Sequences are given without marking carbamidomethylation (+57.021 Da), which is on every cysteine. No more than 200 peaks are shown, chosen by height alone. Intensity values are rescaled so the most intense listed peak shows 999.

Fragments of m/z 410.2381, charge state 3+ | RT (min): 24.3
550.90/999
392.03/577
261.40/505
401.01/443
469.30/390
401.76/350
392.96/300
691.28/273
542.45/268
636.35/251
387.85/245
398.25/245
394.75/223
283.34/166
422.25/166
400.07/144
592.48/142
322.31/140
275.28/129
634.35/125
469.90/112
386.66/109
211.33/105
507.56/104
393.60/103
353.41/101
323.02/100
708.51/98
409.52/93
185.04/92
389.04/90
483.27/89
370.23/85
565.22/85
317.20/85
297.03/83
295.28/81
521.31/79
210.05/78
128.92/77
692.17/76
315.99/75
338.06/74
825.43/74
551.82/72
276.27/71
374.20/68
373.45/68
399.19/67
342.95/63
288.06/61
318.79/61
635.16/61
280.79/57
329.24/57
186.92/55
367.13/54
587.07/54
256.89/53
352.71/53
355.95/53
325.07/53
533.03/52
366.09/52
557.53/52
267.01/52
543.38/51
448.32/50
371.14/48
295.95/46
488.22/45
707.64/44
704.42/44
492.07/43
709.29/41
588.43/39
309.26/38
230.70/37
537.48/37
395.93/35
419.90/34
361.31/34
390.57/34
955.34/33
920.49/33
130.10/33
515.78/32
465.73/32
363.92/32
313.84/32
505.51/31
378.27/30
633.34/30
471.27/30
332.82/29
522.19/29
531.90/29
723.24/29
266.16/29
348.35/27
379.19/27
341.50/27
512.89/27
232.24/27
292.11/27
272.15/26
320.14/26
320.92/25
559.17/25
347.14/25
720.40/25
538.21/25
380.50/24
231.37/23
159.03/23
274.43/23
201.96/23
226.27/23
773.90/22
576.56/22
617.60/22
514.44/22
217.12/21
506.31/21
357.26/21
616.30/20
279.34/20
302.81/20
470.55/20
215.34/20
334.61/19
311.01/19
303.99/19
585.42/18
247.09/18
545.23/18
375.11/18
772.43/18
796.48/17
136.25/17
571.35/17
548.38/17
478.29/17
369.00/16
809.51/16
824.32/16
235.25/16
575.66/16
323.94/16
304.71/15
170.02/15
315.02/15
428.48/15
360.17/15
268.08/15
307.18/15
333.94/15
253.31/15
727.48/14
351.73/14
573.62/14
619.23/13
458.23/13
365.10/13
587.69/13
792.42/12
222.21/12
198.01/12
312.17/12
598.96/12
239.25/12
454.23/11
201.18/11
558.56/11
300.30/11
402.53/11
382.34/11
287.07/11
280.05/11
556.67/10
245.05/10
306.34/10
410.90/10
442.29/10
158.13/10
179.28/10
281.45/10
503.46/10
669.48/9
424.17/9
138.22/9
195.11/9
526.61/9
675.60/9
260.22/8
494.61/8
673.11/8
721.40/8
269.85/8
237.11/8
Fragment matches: 275.28 (y2 +KK), 422.25 (y3 +F), 521.31 (y4 +V), 261.40 (y4++), 636.35 (y5 +D), 469.30 (y8++ +LTS), 550.90 (y9++ +Y), 292.11 (b2 +KY), 297.03 (b5++ +LTS), 708.51 (b6 +D), 353.41 (y6-H2O++), 522.19 (y4 M+1)
Rank 1: KYLTSDVFKK
Chance of being right: 0.99
Mods: none; Elemental formula: C58H93N13O16; Intensity explained: 23%; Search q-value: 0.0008; From protein: Arginine kinase (Tb09.160.4590, Q38EU9); Residues whose order the peaks leave open: L3-S5

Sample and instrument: Derived from Trypanosoma brucei. Recorded for this sample: material: cell lysate; treatment: affinity pull-down with TbUMSBP2 bait; extract: high-salt eluate, SDS-PAGE gel band, tryptic digest. The enzyme used for digestion was trypsin. Fragmentation was carried out by CID, with LTQ Orbitrap as the instrument. The fragment scans are low resolution (about ±0.5 m/z).